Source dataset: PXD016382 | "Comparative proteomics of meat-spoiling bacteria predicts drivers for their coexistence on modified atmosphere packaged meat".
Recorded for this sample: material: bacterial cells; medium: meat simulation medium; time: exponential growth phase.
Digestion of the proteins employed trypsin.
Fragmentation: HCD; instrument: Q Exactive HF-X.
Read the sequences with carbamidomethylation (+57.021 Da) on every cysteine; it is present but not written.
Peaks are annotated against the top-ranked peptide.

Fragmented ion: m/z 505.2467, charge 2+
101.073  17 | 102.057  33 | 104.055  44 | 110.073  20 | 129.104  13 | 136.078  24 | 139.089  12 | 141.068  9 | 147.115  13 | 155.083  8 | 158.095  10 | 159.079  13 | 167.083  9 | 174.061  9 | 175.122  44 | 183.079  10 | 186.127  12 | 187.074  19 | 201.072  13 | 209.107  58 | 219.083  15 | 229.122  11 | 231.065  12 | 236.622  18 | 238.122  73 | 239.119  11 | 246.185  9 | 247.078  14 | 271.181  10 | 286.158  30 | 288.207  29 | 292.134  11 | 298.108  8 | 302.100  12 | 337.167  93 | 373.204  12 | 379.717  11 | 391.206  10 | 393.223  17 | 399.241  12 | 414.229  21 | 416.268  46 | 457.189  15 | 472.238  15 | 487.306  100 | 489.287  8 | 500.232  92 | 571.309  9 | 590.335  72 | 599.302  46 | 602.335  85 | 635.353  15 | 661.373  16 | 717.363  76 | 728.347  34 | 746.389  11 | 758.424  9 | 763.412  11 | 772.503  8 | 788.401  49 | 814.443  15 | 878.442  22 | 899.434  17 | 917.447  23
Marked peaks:
y1 +K 147.115
y2 +V 246.185
y3 +M[Oxidation] 393.223
y5 +EI 635.353
y6 +Q 763.412
y7 +D 878.442
b2 +MD 247.078
y1-H2O 129.104
y4-NH3 489.287
y6-NH3 746.389
y6-H2O(2+) 373.204
y7-CH4SO 814.443
a2 219.083
immonium Q 101.073
immonium E 102.057
immonium M 104.055
Best candidate: MDQEIM[Oxidation]VK
Certainty: fairly confident, 90%
Modifications: oxidation on M6
Share of listed intensity explained: 17%
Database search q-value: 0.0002
Measured neutral mass: 1008.479 Da
Likely interfering peptide: AHQYVEADDAQLR/3 at m/z 505.92, with y1 175.122, b2 209.107, y2 288.207, b3 337.167, y3 416.268, y4 487.306, b4 500.232, b5 599.302, y5 602.335, y6 717.363, b6 728.347, y7 788.401, y8 917.447